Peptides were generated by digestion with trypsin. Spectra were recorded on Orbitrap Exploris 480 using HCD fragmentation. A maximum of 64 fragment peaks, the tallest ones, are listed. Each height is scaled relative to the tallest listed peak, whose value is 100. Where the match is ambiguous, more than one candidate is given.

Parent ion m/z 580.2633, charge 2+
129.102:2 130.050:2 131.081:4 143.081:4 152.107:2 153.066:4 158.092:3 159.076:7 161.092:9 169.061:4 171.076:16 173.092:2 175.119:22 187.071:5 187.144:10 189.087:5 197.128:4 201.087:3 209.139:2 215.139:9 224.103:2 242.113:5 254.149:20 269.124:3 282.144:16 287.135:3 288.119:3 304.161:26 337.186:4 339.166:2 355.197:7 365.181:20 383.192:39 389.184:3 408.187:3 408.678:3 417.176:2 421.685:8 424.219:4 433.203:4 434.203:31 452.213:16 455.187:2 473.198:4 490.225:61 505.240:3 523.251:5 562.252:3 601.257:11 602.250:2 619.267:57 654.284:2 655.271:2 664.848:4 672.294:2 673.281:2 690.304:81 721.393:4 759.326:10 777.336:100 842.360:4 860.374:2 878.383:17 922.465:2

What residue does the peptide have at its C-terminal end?
That is arginine (R).

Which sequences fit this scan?
[-17.0265]-QGLTSAEGEER (prob. 0.99)

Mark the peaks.
131.081: internal-SA-CO, 158.092: y1-NH3, 159.076: internal-SA, 161.092: internal-TS-CO, 169.061: b2, 171.076: internal-TS-H2O, 173.092: internal-AE-CO, 175.119: y1, 187.071: internal-EG, 187.144: internal-LT-CO, 189.087: internal-TS, 197.128: internal-LT-H2O, 201.087: internal-AE, 215.139: internal-LT, 254.149: a3, 282.144: b3, 287.135: y2-NH3, 288.119: internal-SAE, 304.161: y2, 355.197: a4, 365.181: b4-H2O, 383.192: b4, 433.203: y3, 452.213: b5-H2O, 473.198: y4-NH3, 490.225: y4, 523.251: b6-H2O, 601.257: y5-H2O, 619.267: y5, 672.294: y6-H2O, 673.281: y6-NH3, 690.304: y6, 759.326: y7-H2O, 777.336: y7, 860.374: y8-H2O, 878.383: y8

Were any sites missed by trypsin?
No.

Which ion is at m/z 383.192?
The ion b4 accounts for m/z 383.192: the first 4 residues (QGLT), charge 1+.

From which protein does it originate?
Plasma membrane ATPase (AXG93_1731s1010, A0A176VW81), residues 201 to 211; number of other genes with the same peptide: 1.